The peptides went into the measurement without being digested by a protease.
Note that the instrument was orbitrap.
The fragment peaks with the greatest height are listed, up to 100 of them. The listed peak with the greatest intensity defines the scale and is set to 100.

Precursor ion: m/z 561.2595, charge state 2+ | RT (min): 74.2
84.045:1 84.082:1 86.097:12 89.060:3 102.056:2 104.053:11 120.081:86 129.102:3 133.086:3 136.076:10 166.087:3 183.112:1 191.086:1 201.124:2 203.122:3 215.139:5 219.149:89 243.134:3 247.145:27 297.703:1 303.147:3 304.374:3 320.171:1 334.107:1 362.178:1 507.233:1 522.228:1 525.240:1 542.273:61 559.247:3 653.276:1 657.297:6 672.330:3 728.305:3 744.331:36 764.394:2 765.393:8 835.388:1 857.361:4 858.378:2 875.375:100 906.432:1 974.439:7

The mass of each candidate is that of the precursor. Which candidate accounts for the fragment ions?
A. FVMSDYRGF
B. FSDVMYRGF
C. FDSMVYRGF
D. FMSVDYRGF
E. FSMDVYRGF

Answer: A
In terms of matched b and y ions, the counts are 7 for A, 3 for B, 3 for C, 4 for D and 3 for E.

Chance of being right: 0.99
Peak identities:
- y1, 166.087
- y4, 542.273
- y5, 657.297
- y6, 744.331
- y7, 875.375
- y8, 974.439
- b2, 247.145
- y3-NH3, 362.178
- y4-NH3, 525.240
- y7-H2O, 857.361
- a2, 219.149
- internal-YR, 320.171
- internal-MSD, 334.107
- internal-SDYR, 522.228
- Imm-M, 104.053
- Imm-F, 120.081
- Imm-Y, 136.076